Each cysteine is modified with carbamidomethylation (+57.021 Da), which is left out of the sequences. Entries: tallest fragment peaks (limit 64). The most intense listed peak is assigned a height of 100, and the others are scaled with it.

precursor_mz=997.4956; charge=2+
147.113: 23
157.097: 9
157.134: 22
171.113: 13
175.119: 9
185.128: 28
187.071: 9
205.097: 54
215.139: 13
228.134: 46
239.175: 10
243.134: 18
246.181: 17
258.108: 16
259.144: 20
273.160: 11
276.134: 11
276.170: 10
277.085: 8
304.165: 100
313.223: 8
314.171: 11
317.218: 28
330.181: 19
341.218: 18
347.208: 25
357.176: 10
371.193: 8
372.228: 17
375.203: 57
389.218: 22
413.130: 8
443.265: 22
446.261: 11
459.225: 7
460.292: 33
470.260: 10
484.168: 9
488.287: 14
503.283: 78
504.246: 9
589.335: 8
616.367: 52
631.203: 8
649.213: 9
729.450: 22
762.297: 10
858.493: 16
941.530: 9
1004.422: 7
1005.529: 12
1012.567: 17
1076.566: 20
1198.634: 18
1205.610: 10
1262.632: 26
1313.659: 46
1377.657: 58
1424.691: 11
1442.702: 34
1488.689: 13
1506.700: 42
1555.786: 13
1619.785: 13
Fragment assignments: 147.113 -> y_1; 246.181 -> y_2; 317.218 -> y_3; 446.261 -> y_4; 503.283 -> y_5; 616.367 -> y_6; 729.450 -> y_7; 858.493 -> y_8; 1005.529 -> y_9; 1076.566 -> y_10; 1205.610 -> y_11; 1262.632 -> y_12; 1377.657 -> y_13; 1506.700 -> y_14; 1619.785 -> y_15; 205.097 -> b_2; 304.165 -> b_3; 375.203 -> b_4; 488.287 -> b_5; 941.530 -> y_9-CH4SO; 1012.567 -> y_10-CH4SO; 1198.634 -> y_12-CH4SO; 1313.659 -> y_13-CH4SO; 1442.702 -> y_14-CH4SO; 1488.689 -> y_14-H2O; 1555.786 -> y_15-CH4SO; 276.170 -> a_3; 347.208 -> a_4; 460.292 -> a_5; 157.097 -> internal-GV; 157.134 -> internal-AL-CO; 171.113 -> internal-VA; 185.128 -> internal-AL; 187.071 -> internal-GE; 215.139 -> internal-LE-CO; 228.134 -> internal-GVA; 243.134 -> internal-LE; 258.108 -> internal-GEA; 277.085 -> internal-M(ox)E; 314.171 -> internal-ALE; 341.218 -> internal-GVAL; 357.176 -> internal-GEAV; 371.193 -> internal-IGEA
Suggested sequence: FGVALEN(deam)GEAM(ox)EIIGEAVK (prob. 99%)
Monoisotopic mass: 1992.9714 Da
Explained intensity: 82%
Bonds covered: 17 of 18
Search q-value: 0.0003
Protein's organism: Acetivibrio thermocellus
Measured neutral mass: 1992.977 Da
Order not shown by the fragments: F1-G2

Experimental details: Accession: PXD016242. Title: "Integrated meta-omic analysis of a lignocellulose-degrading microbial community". The sample: organism: SEM1b microbial consortium (Ruminiclostridium thermocellum, Coprothermobacter proteolyticus, Methanothermobacter thermautotrophicus and others); material: cells from culture; medium: spruce cellulose medium; time: 23 h. The protease used was trypsin. Peptides were fragmented with HCD and the spectra were recorded on Q Exactive.